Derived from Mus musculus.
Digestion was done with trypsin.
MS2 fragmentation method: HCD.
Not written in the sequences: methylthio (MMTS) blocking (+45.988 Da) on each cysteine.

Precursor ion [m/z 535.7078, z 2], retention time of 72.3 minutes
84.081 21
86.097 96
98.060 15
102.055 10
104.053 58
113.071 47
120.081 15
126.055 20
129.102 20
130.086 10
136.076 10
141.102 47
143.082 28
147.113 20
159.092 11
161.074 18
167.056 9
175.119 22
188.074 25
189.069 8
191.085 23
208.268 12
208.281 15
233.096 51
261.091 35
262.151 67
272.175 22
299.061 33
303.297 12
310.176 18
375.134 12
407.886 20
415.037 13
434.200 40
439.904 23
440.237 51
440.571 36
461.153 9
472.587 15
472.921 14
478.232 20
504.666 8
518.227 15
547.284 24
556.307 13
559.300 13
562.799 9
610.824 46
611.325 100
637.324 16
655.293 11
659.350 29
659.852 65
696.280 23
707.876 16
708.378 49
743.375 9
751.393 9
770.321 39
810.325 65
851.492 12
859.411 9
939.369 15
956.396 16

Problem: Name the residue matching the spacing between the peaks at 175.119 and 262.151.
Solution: For a gap of 87.032, the match is serine (S), with residue mass 87.032.

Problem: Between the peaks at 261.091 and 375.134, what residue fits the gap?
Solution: The interval measures 114.043 and matches asparagine (N), residue mass 114.043.

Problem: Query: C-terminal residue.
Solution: R = arginine.

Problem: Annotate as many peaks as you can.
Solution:
175.119: y1 +R
262.151: y2 +S
434.200: y4 +GD
547.284: y5 +L
696.280: y6 +C
810.325: y7 +N
939.369: y8 +E
261.091: b2 +ME
375.134: b3 +N
233.096: a2
86.097: immonium L/I
102.055: immonium E
104.053: immonium M

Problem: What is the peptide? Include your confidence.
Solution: MENCLGDSR (very strong, 99%)

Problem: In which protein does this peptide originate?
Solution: LIM domain and actin-binding protein 1 (Lima1, Q9ERG0), residues 161 to 169.